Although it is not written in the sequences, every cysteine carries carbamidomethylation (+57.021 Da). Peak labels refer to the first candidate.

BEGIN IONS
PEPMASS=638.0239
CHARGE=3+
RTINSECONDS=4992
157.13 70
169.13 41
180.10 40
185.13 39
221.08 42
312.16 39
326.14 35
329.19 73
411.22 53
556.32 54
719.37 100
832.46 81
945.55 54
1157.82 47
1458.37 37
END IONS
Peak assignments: 329.19 is y3 | 556.32 is y5 | 719.37 is y6 | 832.46 is y7 | 945.55 is y8 | 185.13 is b2 | 157.13 is a2
Candidates:
1. AIADASDLPIIIYNIPGR (90%)
Modified residues: none
Theoretical neutral mass: 1911.0466 Da
Precursor error: +1.7 ppm
Matched intensity: 59%
Backbone bonds with an ion: 6 of 17
Source protein: 4-hydroxy-tetrahydrodipicolinate synthase (dapA, Q04KR9)
Protein positions: 128-145
Organism: Streptococcus pneumoniae
Order not shown by the fragments: A1-I2, A3-I10, N14-I15, P16-R18

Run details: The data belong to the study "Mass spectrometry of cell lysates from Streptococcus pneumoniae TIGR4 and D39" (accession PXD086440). The study's record names Streptococcus pneumoniae TIGR4 and Streptococcus pneumoniae D39. Sample conditions: strain: D39; genotype: wild type; material: cell lysate; extract: size-exclusion fractions 4-5, >10 kDa, SDS-PAGE band. Proteins were proteolysed with trypsin. These spectra were measured on Q Exactive HF.